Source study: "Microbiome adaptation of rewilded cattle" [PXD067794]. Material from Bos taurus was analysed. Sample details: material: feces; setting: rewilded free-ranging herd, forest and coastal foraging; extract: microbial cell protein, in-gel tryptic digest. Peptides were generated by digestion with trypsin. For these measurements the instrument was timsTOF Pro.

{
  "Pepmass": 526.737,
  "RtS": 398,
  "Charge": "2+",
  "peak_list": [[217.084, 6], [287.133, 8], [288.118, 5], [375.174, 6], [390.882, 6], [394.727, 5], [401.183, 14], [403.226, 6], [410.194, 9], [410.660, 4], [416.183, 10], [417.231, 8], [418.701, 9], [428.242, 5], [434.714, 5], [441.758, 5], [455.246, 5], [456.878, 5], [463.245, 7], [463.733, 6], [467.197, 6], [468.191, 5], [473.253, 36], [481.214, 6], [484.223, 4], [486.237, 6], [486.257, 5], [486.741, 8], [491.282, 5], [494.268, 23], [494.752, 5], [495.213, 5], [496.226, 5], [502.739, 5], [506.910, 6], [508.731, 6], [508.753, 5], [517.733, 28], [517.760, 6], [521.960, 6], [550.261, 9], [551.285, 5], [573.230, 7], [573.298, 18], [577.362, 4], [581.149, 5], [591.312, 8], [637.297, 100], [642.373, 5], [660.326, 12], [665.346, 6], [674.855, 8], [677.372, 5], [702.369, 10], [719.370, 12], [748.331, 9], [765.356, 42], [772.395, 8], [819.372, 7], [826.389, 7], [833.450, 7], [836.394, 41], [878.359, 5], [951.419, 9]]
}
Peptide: TDAQSM[Oxidation]EVR
Match confidence: secure, 99%
Formula: C40H69N13O18S; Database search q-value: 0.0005; Observed mass: 1051.459 Da; Residues whose order the peaks leave open: E7-V8
Peak assignments: 403.23 (y3); 550.26 (y4); 637.30 (y5); 765.36 (y6); 836.39 (y7); 418.70 (y7++); 951.42 (y8); 217.08 (b2); 288.12 (b3); 416.18 (b4); 878.36 (b8); 573.30 (y5-CH4SO); 748.33 (y6-NH3); 772.40 (y7-CH4SO); 819.37 (y7-NH3); 410.19 (y7-NH3++); 517.73 (prec-H2O++); 287.13 (int AQS)